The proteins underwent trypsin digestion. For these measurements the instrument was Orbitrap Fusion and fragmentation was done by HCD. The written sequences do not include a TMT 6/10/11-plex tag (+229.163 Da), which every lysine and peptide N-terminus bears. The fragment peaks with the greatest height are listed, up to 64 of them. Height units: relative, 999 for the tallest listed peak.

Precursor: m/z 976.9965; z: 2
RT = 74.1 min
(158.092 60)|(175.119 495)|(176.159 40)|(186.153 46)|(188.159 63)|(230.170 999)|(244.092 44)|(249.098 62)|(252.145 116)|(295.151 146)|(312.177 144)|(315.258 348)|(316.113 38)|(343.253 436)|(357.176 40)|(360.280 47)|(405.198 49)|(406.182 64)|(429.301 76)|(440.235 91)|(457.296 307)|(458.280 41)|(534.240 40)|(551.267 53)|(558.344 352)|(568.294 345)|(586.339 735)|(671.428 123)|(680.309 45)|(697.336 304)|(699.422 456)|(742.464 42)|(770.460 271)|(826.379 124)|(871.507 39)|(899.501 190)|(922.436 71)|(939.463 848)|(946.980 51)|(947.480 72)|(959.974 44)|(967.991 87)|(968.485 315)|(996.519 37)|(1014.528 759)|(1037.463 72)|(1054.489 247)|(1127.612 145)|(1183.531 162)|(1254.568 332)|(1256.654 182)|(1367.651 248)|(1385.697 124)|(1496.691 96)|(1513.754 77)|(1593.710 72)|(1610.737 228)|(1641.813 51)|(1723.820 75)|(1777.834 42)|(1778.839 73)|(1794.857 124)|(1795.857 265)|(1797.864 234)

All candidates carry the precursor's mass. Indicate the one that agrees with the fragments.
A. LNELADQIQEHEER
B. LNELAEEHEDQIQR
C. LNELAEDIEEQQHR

Answer: C (LNELAEDIEEQQHR). The counts of b and y ions that match are 11 for A, 13 for B and 25 for C.

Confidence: high
Peak annotations: 175.119 = y1 | 312.177 = y2 | 440.235 = y3 | 568.294 = y4 | 697.336 = y5 | 826.379 = y6 | 939.463 = y7 | 1054.489 = y8 | 1183.531 = y9 | 1254.568 = y10 | 1367.651 = y11 | 1496.691 = y12 | 1610.737 = y13 | 343.253 = b1 | 457.296 = b2 | 586.339 = b3 | 699.422 = b4 | 770.460 = b5 | 899.501 = b6 | 1014.528 = b7 | 1127.612 = b8 | 1256.654 = b9 | 1385.697 = b10 | 1513.754 = b11 | 1641.813 = b12 | 158.092 = y1-NH3 | 295.151 = y2-NH3 | 551.267 = y4-NH3 | 680.309 = y5-NH3 | 922.436 = y7-NH3 | 1037.463 = y8-NH3 | 1593.710 = y13-NH3 | 996.519 = b7-H2O | 315.258 = a1 | 429.301 = a2 | 558.344 = a3 | 671.428 = a4 | 742.464 = a5 | 871.507 = a6 | 967.991 = p-H2O++ | 968.485 = p-NH3++ | 244.092 = internal NE | 316.113 = internal AED | 357.176 = internal NEL | 230.170 = tag ion